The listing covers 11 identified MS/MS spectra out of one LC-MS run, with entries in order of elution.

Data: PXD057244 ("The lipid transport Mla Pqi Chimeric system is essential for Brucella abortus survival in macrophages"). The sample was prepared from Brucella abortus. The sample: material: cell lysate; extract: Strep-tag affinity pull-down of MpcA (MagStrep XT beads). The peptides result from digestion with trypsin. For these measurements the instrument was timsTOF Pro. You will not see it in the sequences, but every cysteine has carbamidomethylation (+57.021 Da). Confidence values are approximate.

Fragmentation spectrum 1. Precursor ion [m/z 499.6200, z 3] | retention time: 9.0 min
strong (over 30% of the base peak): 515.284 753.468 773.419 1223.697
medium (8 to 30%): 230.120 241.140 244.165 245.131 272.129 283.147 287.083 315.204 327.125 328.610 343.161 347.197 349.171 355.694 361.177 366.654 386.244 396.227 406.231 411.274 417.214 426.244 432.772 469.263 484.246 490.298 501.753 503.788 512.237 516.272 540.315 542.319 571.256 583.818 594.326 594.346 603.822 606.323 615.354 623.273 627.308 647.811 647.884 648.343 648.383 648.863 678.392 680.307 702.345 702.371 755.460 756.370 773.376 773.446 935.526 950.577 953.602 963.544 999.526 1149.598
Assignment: TTAAAEAKPAAKAPAK (90%)
Error: +1.6 ppm | Matched intensity: 12% | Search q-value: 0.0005 | Taxon: Brucella abortus
Assigned peaks: 753.468: y8, 386.244: y4, 432.772: y9-17^2+, 315.204: y3, 648.383: y14^2+ isotope, 647.884: y14^2+

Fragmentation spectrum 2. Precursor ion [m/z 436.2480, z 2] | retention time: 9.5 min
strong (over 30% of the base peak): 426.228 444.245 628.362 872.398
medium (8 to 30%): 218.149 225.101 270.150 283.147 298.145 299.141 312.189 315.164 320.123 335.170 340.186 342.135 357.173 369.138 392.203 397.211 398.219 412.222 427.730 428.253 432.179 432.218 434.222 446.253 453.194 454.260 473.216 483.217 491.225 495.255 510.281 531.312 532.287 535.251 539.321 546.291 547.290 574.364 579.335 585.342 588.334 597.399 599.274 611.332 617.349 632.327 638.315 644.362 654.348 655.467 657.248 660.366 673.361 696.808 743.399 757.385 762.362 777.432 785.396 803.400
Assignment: KDALPEAK (98%)
Error: +0.4 ppm | Matched intensity: 33% | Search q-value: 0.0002 | Taxon: Brucella abortus
Assigned peaks: 444.245: y4, 628.362: y6, 426.228: y4-18, 427.730: p-17^2+, 218.149: y2, 340.186: LPE internal, 428.253: b4, 743.399: y7, 315.164: b3, 654.348: b6, 397.211: DALP internal, 611.332: y6-17, 539.321: y5-18, 298.145: b3-17

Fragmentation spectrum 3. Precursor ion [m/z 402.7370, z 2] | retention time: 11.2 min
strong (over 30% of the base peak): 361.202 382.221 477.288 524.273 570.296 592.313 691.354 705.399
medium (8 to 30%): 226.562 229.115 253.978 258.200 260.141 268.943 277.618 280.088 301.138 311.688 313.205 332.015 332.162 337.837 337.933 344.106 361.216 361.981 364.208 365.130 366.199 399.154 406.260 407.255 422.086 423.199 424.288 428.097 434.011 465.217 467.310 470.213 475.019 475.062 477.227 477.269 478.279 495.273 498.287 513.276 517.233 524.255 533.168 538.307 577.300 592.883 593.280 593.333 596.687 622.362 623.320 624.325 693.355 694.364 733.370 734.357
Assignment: VLDAMKK (90%)
Error: +2.4 ppm | Matched intensity: 14% | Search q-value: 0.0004 | Taxon: Brucella abortus
Assigned peaks: 592.313: y5, 705.399: y6, 477.288: y4

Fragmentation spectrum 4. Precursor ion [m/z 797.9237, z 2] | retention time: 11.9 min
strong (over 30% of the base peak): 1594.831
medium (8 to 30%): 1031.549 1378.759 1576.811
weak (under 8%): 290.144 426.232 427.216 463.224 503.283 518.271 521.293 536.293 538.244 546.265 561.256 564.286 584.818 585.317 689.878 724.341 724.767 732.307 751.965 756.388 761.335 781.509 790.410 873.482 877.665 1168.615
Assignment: ESPLHGTQNTINKR (90%)
Error: +6.6 ppm | Matched intensity: 70% | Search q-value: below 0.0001 | Taxon: Gallus gallus
Assigned peaks: 1594.831: p, 1378.759: y12, 1031.549: y9, 689.878: y12^2+, 564.286: b5, 585.317: y10^2+ isotope, 584.818: y10^2+, 873.482: y7, 1168.615: y10, 546.265: b5-18, 427.216: b4

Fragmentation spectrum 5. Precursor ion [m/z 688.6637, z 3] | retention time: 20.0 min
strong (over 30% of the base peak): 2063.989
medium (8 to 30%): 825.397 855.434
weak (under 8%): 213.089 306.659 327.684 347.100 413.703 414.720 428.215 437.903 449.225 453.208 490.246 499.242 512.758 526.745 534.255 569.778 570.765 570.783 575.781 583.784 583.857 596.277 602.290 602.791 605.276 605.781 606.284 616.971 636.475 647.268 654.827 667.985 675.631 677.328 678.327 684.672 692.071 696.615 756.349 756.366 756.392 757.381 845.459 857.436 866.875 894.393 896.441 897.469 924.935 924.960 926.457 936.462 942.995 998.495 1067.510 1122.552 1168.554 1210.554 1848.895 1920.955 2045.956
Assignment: GSAPARTDVPDTAFDACGKK (90%)
Error: -2.4 ppm | Matched intensity: 68% | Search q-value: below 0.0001 | Taxon: Brucella abortus
Assigned peaks: 2063.989: p, 855.434: b9, 825.397: y7, 1168.554: b12, 756.366: b8, 606.284: y11^2+ 2nd isotope, 1848.895: y17, 605.781: y11^2+ isotope, 596.277: y11-18^2+, 605.276: y11^2+, 896.441: y8, 678.327: y6, 924.960: y17^2+, 616.971: y17^3+, 647.268: PDTAFD internal, 534.255: b11^2+, 654.827: y12^2+, 499.242: y9^2+, 1067.510: b11, 490.246: y9-18^2+, 575.781: b12-18^2+, 428.215: b9^2+, 866.875: b17^2+, 347.100: DAC internal

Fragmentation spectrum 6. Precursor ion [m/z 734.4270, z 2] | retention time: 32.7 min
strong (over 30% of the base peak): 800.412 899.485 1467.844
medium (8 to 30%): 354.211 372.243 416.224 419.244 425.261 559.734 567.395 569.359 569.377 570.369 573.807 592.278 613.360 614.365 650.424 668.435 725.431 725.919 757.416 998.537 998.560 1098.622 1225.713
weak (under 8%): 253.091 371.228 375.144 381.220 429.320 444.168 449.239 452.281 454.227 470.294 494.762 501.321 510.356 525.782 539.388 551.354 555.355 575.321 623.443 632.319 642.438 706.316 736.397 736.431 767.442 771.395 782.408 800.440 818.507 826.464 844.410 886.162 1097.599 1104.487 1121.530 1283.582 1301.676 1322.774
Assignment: EIKVVVPAGDLEAK (90%)
Error: +3.4 ppm | Matched intensity: 53% | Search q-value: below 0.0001 | Taxon: Brucella abortus
Assigned peaks: 1467.844: p, 800.412: y8, 899.485: y9, 725.431: p-18^2+, 998.560: y10, 650.424: b6-18, 668.435: b6, 725.919: p-17^2+, 613.360: y12^2+, 569.359: b5, 1225.713: y12, 470.294: b4, 371.228: b3, 551.354: b5-18, 782.408: y8-18, 818.507: b8-18, 452.281: b4-18, 1097.599: y11, 454.227: PAGDL internal, 632.319: y6

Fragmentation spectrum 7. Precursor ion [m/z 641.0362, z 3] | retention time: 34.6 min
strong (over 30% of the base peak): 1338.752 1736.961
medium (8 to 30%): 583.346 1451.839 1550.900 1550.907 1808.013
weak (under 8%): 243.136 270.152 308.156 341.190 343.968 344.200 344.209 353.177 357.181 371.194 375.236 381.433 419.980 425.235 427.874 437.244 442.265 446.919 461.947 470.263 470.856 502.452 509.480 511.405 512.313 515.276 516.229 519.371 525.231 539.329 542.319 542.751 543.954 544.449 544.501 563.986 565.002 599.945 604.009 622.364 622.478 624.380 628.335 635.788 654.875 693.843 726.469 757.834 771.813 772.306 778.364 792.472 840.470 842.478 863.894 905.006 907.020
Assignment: LAGEVLPSARPGIGVEVTR (90%)
Error: +3.9 ppm | Matched intensity: 62% | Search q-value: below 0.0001 | Taxon: Brucella abortus
Assigned peaks: 1338.752: y13, 1736.961: y17, 1451.839: y14, 1808.013: y18, 1550.900: y15, 583.346: b6, 840.470: y16^2+, 470.263: b5, 371.194: b4, 357.181: AGEV internal, 542.319: y10^2+, 622.364: b13-18^2+, 442.265: a5, 375.236: y3

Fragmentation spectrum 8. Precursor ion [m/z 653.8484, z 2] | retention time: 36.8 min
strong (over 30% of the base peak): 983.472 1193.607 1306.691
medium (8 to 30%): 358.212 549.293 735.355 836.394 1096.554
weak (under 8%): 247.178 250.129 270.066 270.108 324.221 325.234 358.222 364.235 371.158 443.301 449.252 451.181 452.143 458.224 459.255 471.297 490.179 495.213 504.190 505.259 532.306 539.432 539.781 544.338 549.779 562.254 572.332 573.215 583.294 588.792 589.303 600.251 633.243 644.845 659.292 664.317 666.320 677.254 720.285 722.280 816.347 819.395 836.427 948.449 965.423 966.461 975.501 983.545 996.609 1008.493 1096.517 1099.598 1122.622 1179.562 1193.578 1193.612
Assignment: LPLFTADTDSVK (99%)
Error: +0.5 ppm | Matched intensity: 74% | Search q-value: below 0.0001 | Taxon: Brucella abortus
Assigned peaks: 1193.607: y11, 1306.691: p, 983.472: y9, 836.394: y8, 1096.554: y10, 735.355: y7, 549.293: y5, 358.212: PLF internal, 664.317: y6, 644.845: p-18^2+, 471.297: b4, 539.781: y10-18^2+, 588.792: y11-17^2+, 443.301: a4

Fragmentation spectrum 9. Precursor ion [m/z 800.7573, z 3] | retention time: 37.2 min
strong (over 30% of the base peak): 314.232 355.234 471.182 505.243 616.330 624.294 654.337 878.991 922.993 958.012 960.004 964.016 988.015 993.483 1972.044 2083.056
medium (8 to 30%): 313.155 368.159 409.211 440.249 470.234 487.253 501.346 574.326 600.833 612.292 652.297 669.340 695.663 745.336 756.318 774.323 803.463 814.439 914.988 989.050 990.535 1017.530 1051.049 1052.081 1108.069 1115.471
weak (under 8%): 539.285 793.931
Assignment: SVIEGASGLVSDADKPASGSAGLLAK (90%)
Error: -1.8 ppm | Matched intensity: 35% | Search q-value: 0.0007 | Taxon: Brucella abortus
Assigned peaks: 1972.044: y22, 2083.056: y23-18, 958.012: y21^2+, 878.991: y19^2+, 355.234: AGLL internal, 803.463: y9, 313.155: PASG internal, 1051.049: y23^2+, 814.439: b9, 501.346: y5, 539.285: b6-18, 793.931: y17^2+

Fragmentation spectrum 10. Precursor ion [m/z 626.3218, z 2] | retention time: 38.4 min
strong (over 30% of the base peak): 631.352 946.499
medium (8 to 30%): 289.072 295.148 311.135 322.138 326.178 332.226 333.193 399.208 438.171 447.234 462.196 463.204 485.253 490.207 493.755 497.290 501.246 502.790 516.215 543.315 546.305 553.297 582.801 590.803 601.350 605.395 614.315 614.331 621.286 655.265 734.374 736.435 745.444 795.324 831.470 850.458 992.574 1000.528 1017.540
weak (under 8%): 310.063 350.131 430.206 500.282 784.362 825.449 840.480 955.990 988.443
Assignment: AYADSIIANWK (99%)
Error: -0.4 ppm | Matched intensity: 40% | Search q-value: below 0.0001 | Taxon: Brucella abortus
Assigned peaks: 631.352: y5, 946.499: y8, 485.253: IANW internal, 1017.540: y9, 831.470: y7, 333.193: y2, 590.803: y10^2+, 447.234: y3, 614.331: y5-17, 501.246: y4-17, 734.374: b7, 621.286: b6, 430.206: y3-17

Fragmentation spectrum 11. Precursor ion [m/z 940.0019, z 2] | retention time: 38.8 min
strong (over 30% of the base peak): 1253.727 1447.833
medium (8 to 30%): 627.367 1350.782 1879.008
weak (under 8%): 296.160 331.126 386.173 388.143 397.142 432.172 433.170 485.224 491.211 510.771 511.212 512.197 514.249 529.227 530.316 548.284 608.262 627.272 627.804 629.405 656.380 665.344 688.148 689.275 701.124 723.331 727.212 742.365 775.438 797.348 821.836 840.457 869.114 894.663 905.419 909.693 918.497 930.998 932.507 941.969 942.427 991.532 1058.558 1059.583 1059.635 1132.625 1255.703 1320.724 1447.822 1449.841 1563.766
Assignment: TDNTPPPPPVAYAQIVAK (90%)
Error: +0.3 ppm | Matched intensity: 67% | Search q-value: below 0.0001 | Taxon: Brucella abortus
Assigned peaks: 1447.833: y14, 1253.727: y12, 1879.008: p, 1350.782: y13, 627.367: y12^2+, 331.126: b3, 296.160: TPP internal, 432.172: b4, 629.405: y6, 512.197: b5-17, 511.212: b5-18, 529.227: b5, 775.438: y7-17, 930.998: p-18^2+, 723.331: b7, 530.316: y10^2+